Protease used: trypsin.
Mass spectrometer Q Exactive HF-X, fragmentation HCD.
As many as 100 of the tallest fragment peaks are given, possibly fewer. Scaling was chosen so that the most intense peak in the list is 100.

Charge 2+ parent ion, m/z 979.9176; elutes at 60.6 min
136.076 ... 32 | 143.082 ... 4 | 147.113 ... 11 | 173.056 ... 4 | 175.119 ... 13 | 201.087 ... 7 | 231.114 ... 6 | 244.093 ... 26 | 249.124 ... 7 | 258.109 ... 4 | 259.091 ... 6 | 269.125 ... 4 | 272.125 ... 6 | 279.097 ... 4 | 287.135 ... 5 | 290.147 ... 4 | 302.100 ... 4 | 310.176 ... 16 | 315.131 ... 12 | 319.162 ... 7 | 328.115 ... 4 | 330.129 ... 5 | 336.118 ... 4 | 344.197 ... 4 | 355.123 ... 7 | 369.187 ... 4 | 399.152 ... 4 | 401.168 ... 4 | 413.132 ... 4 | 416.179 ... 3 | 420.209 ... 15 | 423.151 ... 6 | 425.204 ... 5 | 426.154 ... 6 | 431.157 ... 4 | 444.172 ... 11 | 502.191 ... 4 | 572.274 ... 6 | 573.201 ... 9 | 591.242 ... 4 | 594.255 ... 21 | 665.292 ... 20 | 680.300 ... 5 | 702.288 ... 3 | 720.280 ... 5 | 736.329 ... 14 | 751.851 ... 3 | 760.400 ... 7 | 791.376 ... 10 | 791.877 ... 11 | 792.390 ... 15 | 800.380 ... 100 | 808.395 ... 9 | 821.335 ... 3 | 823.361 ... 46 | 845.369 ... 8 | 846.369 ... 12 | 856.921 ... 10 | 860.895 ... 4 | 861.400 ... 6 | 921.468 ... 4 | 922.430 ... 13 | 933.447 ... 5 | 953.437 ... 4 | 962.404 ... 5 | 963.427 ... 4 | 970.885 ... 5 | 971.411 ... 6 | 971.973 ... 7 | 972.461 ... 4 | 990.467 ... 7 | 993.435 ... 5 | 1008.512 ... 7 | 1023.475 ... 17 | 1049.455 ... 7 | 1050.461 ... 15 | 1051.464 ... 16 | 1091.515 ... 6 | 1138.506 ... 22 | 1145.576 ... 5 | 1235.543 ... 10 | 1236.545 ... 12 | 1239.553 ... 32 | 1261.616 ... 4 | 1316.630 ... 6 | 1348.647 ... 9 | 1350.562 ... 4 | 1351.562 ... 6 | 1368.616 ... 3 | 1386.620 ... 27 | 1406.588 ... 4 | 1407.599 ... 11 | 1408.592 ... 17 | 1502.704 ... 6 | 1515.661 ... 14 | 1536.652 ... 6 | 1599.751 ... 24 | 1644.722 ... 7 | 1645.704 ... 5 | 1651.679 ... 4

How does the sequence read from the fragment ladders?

Converting the precursor at m/z 979.9176 (2+) to neutral mass gives 1957.821 Da.

y series | from C-terminus | start H2O + H+ (19.018):
y1 147.113: +128.095 = K
y3 319.162: +172.049 = maybe D + G; order not shown
y4 420.209: +101.047 = T
y 594.255: +174.046 = a gap consistent with S + S
y 665.292: +71.037 = A
y 736.329: +71.037 = A
y 823.361: +87.032 = S
y 922.430: +99.069 = V
y 1023.475: +101.045 = T
y 1138.506: +115.031 = D
y 1239.553: +101.047 = T
y 1386.620: +147.067 = F
y 1515.661: +129.041 = E
From the final y ion to the full peptide (MH+): 443.17 = residues not identified by this step

b ladder (N-terminus first), start = proton (1.007):
b2 173.056: +172.049 = maybe D + G; order not shown
b3 244.093: +71.037 = A
b4 315.131: +71.038 = A
b5 444.172: +129.041 = E
b7 720.280: +276.108 = maybe E + F; order not shown
b8 821.335: +101.055 = T

Reading, N- to C-terminus: <gap 172.049>AAEEFTDTVSAA<gap 174.046>T<gap 172.049>K (unresolved stretches are given as masses).

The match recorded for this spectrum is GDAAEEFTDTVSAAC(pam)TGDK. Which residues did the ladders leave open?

The gap of 172.049 is GD, calculated 172.048.
The gap of 174.046 is C(pam), calculated 174.046.
The gap of 172.049 is GD, calculated 172.048.
The whole peptide comes to 1957.821 Da, against 1957.821 measured.

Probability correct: 0.90
Fragment assignments: 823.361 y8+; 1239.553 y12+; 1386.620 y13+; 244.093 b3+; 1138.506 y11+; 594.255 y5+; 665.292 y6+; 1023.475 y10+; 420.209 y4+; 1515.661 y14+; 736.329 y7+; 922.430 y9+; 315.131 b4+; 444.172 b5+; 147.113 y1+; 319.162 y3+; 971.411 prec-NH3++; 272.125 AAE internal; 330.129 AEE internal; 287.135 a4+; 720.280 b7+; 401.168 AAEE internal; 258.109 DAA internal; 173.056 b2+; 416.179 a5+; 1368.616 y13-H2O+; 821.335 b8+